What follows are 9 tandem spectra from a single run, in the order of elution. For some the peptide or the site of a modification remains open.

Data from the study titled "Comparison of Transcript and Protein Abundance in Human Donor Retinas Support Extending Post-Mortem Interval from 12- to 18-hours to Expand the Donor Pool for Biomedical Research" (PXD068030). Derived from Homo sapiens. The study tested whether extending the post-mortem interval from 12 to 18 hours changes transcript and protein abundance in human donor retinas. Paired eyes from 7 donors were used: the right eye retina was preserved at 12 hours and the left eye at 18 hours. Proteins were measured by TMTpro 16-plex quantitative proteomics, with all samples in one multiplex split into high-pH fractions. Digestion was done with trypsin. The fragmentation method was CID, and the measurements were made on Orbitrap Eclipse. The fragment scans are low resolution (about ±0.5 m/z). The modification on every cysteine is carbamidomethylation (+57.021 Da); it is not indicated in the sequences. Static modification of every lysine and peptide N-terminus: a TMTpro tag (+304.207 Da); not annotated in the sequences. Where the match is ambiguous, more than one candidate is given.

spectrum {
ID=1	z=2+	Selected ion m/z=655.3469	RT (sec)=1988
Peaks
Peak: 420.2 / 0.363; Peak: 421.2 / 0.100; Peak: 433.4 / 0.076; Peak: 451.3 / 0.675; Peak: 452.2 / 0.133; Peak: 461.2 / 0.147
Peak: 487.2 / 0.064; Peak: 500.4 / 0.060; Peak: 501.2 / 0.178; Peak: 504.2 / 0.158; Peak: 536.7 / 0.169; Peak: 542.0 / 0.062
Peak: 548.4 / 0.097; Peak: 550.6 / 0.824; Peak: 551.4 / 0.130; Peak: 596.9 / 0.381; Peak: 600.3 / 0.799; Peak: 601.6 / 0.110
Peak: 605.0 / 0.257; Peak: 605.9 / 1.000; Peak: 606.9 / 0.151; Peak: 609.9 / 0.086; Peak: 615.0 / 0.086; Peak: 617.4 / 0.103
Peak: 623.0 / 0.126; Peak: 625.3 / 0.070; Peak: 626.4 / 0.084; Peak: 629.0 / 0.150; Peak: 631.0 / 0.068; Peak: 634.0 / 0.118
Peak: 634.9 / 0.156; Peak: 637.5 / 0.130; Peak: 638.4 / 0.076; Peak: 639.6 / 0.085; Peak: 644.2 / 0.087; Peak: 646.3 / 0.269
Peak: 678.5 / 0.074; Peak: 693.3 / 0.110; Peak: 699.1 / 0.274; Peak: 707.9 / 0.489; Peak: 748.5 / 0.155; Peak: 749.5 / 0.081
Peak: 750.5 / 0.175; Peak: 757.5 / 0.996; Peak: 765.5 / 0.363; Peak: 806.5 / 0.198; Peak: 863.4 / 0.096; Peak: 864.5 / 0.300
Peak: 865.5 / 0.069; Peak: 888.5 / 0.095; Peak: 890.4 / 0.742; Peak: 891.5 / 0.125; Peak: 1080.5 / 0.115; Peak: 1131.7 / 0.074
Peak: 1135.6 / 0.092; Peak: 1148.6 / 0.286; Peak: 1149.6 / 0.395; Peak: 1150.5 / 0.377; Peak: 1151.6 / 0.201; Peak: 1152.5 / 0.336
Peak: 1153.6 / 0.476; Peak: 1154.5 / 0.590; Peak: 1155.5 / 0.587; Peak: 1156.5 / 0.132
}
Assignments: {"y5": 504.2, "y6 +I": 617.4, "y8 +CL": 890.4, "b1 +D": 420.2, "b3 +CL": 693.3, "b4 +I": 806.5, "b5 +G": 863.4, "b8 +SGQ": 1135.6, "y5-NH3": 487.2, "precursor-H2O++": 646.3, "b1 isotope": 421.2, "y8 isotope": 891.5}
Plausible peptides:
* DCLIGSGQR (65%)

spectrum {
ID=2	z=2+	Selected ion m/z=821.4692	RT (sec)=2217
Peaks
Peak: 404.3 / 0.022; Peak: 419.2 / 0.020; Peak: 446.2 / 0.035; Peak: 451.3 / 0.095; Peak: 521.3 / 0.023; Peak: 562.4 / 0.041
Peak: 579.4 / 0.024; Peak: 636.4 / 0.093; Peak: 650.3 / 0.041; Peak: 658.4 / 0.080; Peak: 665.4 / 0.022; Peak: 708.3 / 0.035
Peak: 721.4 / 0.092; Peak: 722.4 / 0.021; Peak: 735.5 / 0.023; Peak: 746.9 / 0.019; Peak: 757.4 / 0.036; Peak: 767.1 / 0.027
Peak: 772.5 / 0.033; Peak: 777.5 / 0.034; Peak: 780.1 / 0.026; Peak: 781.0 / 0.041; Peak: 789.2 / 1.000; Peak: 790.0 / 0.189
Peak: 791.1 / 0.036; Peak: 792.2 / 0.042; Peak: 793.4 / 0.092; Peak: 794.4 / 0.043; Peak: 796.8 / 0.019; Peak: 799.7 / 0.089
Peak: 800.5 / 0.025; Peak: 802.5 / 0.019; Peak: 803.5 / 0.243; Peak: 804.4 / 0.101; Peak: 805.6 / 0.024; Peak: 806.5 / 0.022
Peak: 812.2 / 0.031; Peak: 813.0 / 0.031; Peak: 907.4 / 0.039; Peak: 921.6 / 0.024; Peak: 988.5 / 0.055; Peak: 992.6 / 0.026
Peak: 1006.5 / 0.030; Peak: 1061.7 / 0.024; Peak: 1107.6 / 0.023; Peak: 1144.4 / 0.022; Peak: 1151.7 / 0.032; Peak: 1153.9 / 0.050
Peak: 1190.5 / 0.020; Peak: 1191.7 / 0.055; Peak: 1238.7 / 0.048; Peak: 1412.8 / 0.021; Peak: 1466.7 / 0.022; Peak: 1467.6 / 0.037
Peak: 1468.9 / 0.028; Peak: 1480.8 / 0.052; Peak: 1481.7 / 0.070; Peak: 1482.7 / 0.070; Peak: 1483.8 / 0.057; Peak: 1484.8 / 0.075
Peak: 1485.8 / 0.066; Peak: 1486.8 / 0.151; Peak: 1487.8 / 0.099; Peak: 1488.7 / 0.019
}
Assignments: {"y1 +K": 451.3, "y2 +Q": 579.4, "y3 +G": 636.4, "y4 +V": 735.5, "y6 +VS": 921.6, "y7 +A": 992.6, "b2 +SE": 521.3, "b3 +E": 650.3, "b4 +A": 721.4, "b6 +VS": 907.4, "b7 +V": 1006.5, "b9 +GQ": 1191.7, "y2-NH3": 562.4, "b5-H2O": 802.5, "b5-NH3": 803.5, "b7-H2O": 988.5, "b4 isotope": 722.4, "b5-NH3 isotope": 804.4}
Plausible peptides:
* SEEAVSVGQK (95%)
Matched intensity: 25%
Protein: Polyamine-transporting ATPase 13A2 (ATP13A2, Q9NQ11)

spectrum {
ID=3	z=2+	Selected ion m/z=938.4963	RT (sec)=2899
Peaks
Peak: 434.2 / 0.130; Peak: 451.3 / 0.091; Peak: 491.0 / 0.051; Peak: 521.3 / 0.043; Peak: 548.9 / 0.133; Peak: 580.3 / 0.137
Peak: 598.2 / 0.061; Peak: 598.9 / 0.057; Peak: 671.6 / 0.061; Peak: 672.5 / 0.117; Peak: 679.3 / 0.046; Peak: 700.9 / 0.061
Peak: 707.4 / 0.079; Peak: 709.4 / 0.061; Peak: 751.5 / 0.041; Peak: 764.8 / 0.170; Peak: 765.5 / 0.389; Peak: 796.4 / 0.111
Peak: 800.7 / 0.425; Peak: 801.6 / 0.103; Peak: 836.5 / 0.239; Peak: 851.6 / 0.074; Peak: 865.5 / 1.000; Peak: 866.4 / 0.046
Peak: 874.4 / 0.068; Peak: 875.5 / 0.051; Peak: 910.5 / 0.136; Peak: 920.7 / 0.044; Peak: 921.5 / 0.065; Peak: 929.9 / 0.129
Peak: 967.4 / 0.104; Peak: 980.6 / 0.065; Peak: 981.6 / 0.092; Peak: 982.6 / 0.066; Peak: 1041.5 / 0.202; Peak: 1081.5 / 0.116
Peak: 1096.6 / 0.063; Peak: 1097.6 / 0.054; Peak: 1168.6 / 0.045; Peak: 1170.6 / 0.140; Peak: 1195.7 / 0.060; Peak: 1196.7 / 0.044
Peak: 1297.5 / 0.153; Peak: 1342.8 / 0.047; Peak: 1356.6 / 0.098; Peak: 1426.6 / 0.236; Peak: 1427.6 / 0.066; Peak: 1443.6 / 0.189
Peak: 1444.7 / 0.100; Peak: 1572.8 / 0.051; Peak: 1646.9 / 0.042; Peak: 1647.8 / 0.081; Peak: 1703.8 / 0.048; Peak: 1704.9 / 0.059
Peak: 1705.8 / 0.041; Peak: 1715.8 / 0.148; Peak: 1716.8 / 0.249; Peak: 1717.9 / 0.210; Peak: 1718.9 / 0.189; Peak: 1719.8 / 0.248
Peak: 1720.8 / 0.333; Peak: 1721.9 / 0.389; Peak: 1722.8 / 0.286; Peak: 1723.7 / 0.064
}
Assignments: -
Plausible peptides: not identified

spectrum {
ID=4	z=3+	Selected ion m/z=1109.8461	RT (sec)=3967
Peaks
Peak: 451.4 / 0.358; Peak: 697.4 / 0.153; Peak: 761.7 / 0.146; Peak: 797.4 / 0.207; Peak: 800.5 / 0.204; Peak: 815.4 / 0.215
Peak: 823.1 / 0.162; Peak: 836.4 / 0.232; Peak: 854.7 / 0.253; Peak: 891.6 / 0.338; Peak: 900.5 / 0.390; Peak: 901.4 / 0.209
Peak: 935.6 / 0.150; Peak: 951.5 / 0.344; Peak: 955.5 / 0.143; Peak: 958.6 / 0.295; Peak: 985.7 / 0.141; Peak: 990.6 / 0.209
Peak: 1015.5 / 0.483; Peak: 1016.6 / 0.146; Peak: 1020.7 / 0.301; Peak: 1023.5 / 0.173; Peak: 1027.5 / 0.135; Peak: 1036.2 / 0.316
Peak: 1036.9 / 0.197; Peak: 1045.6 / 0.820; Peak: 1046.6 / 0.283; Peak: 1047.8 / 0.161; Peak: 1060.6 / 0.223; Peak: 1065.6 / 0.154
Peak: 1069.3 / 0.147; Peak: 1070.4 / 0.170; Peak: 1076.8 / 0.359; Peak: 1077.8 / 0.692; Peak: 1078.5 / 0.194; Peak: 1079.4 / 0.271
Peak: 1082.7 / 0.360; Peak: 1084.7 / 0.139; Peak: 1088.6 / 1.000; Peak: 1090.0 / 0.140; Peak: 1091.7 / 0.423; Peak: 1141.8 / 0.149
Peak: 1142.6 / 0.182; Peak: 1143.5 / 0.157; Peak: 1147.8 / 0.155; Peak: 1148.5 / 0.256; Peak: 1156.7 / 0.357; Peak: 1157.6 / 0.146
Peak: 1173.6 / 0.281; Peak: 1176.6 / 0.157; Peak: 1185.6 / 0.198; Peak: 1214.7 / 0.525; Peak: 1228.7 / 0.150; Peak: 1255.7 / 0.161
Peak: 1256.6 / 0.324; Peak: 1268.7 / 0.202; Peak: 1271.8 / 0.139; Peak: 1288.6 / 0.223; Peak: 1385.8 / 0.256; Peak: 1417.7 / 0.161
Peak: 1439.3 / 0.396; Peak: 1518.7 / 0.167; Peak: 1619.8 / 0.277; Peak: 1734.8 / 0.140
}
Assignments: -
Plausible peptides: unassigned

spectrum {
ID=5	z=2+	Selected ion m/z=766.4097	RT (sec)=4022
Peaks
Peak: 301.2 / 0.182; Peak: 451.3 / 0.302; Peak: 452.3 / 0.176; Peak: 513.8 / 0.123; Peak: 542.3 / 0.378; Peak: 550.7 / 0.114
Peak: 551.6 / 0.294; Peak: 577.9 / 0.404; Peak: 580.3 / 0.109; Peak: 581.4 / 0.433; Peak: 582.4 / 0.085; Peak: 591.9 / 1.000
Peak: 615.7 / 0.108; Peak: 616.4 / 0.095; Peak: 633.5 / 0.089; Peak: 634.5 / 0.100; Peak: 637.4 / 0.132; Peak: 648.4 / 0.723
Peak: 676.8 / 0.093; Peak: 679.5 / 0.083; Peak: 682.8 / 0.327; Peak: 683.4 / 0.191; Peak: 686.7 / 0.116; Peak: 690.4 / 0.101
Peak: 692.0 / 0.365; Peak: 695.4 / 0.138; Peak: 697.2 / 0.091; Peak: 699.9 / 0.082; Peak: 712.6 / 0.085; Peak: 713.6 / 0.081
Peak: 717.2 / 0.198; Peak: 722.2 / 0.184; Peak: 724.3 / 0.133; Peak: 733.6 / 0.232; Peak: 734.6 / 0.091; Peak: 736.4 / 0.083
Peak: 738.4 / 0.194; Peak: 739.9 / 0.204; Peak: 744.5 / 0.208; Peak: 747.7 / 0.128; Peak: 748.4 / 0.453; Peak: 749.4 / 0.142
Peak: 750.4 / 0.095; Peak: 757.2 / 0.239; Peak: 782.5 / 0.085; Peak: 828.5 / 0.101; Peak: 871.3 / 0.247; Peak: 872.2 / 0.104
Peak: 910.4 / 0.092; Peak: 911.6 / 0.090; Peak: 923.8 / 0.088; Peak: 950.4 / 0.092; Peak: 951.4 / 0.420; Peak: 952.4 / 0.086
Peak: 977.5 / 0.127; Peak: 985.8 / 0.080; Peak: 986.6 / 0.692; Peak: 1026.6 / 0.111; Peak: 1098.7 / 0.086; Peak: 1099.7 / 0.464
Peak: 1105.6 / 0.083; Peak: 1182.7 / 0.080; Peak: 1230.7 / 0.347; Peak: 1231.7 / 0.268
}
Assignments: -
Plausible peptides: no peptide assigned

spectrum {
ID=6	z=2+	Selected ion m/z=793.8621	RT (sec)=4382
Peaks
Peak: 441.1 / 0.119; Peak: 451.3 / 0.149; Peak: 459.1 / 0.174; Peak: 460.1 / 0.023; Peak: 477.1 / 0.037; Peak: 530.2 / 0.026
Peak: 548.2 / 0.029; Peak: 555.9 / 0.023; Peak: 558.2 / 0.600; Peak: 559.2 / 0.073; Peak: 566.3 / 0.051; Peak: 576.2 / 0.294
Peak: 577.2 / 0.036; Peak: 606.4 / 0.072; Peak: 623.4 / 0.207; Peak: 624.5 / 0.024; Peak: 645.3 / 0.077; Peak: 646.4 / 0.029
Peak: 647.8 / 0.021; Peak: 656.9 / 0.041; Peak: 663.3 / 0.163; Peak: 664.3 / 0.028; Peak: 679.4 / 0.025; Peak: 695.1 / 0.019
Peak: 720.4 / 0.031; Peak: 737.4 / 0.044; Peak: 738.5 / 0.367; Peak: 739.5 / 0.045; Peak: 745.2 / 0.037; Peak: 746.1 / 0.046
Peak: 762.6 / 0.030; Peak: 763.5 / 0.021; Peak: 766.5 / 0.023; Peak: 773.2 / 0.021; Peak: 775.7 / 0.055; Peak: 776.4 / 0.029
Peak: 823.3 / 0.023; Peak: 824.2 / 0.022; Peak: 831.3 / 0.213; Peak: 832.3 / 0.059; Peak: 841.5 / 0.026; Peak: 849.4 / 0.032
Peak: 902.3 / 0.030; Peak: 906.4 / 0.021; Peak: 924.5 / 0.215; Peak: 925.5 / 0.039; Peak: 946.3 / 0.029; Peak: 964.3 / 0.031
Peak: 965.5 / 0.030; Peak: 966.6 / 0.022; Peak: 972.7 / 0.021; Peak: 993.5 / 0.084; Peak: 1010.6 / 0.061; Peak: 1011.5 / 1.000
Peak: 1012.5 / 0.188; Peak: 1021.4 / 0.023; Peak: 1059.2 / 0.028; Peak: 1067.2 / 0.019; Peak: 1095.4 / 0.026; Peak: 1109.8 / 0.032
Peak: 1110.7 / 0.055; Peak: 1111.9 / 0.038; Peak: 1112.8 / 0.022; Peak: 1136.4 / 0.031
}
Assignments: -
Plausible peptides: no peptide assigned

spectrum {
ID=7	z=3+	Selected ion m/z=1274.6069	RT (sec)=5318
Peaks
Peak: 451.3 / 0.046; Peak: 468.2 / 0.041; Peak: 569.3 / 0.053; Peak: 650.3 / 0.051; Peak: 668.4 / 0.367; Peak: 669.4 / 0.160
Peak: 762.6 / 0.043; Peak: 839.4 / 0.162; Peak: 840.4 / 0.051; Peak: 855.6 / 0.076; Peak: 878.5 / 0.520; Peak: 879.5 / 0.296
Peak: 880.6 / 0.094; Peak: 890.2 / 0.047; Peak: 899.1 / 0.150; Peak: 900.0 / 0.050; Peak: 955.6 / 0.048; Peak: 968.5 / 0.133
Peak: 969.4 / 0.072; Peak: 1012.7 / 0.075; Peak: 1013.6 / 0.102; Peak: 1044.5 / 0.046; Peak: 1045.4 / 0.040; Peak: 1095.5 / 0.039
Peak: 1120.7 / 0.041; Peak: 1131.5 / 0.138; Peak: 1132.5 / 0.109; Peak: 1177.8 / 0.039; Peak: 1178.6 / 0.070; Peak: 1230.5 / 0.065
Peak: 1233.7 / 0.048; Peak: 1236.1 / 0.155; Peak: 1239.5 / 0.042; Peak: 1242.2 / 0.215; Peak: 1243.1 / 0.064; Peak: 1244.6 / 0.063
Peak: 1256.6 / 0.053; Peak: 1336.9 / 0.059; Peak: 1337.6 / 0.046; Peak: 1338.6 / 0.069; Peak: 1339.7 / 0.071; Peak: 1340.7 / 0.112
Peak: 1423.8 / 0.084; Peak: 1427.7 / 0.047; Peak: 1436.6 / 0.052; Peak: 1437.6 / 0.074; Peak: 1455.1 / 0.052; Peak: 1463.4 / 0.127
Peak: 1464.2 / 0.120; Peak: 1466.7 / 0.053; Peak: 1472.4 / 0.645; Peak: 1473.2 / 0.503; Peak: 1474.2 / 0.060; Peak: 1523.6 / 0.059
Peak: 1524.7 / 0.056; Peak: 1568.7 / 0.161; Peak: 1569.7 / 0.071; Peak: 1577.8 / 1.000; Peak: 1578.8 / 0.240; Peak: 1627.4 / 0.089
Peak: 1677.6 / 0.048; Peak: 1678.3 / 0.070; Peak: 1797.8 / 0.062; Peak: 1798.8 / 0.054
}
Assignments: -
Plausible peptides: unassigned

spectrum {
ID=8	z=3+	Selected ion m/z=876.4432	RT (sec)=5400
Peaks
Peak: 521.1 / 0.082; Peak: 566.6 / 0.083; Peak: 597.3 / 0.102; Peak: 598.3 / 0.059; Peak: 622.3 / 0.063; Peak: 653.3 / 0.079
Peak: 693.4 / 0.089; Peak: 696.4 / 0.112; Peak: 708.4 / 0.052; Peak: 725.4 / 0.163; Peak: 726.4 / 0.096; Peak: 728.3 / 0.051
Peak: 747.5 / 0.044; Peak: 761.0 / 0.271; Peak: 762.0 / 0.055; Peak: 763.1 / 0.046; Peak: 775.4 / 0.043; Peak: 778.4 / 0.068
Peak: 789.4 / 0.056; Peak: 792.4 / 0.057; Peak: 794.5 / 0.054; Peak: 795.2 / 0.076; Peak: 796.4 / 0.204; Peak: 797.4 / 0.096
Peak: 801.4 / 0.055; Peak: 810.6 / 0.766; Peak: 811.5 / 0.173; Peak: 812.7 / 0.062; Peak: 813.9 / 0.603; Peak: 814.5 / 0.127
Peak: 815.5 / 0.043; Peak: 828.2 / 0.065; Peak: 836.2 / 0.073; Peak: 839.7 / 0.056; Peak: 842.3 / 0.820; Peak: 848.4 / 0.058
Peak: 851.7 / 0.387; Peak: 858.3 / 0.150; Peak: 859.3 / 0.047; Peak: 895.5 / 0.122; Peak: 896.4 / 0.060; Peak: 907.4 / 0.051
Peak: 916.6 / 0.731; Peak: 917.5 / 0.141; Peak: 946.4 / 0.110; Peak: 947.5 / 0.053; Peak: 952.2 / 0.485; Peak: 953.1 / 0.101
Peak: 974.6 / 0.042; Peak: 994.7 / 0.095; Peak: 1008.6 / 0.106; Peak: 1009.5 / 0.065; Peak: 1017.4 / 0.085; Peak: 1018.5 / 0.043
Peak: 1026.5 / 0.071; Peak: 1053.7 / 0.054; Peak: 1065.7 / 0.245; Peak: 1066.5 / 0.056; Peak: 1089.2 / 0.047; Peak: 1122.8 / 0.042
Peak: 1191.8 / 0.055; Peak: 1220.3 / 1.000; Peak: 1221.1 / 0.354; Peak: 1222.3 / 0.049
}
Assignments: -
Plausible peptides: unidentified

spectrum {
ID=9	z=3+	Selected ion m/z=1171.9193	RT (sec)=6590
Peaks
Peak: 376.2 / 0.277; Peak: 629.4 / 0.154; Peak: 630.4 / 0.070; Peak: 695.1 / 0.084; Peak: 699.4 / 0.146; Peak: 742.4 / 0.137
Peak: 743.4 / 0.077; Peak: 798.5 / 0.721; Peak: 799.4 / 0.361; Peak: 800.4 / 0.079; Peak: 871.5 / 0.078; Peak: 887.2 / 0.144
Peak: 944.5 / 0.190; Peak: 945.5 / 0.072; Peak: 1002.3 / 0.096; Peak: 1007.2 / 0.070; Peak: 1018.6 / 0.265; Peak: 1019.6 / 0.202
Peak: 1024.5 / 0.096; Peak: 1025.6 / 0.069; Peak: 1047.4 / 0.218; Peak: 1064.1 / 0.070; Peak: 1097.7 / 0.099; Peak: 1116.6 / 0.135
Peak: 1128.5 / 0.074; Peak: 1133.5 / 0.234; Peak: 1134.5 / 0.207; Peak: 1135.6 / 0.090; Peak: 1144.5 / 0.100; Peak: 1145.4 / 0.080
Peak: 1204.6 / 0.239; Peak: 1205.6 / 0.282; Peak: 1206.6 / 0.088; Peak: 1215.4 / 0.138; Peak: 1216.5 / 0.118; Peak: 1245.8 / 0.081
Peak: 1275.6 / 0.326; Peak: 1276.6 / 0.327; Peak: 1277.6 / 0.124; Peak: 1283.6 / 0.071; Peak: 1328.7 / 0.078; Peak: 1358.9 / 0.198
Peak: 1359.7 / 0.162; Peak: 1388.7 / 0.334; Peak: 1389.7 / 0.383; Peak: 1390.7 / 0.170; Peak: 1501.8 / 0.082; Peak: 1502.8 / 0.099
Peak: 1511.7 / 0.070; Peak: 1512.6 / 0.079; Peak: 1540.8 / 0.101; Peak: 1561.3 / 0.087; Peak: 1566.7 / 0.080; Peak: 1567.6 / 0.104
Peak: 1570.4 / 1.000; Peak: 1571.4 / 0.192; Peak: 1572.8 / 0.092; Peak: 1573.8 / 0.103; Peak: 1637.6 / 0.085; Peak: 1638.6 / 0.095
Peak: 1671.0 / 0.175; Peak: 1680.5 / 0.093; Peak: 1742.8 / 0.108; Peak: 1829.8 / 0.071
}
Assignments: -
Plausible peptides: unassigned